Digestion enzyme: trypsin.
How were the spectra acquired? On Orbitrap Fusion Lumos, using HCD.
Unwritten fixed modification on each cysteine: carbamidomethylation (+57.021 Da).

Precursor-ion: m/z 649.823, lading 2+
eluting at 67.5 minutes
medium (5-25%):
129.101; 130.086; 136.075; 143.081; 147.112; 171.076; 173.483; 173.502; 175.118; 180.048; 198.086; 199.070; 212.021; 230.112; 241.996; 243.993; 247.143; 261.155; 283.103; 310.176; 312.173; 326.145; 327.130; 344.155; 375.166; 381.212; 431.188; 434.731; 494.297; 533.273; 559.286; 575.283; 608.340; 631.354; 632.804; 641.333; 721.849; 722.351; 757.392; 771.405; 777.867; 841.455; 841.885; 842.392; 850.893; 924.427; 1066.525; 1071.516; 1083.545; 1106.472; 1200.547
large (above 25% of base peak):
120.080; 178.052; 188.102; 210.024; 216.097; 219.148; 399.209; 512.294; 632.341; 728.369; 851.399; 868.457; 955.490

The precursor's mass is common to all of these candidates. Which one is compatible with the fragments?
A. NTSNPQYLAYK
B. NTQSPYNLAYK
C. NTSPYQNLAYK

(B)

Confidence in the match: very high
Annotated peaks:
- 868.457: y7
- 955.490: y8
- 216.097: b2
- 188.102: a2
- 129.101: y1-18
- 1066.525: y9-17
- 1083.545: y9
- 310.176: y2
- 147.112: y1
- 381.212: y3
- 198.086: b2-18
- 533.273: y9-18(2+)
- 375.166: internal PYN
- 434.731: y7(2+)
- 326.145: b3-18
- 722.351: internal PYNLAY
- 608.340: y5
- 344.155: b3
- 494.297: y4
- 327.130: b3-17
- 771.405: y6
- 136.075: immonium Y
- 559.286: internal PYNLA
- 199.070: b2-17
- 431.188: b4
- 130.086: y1-17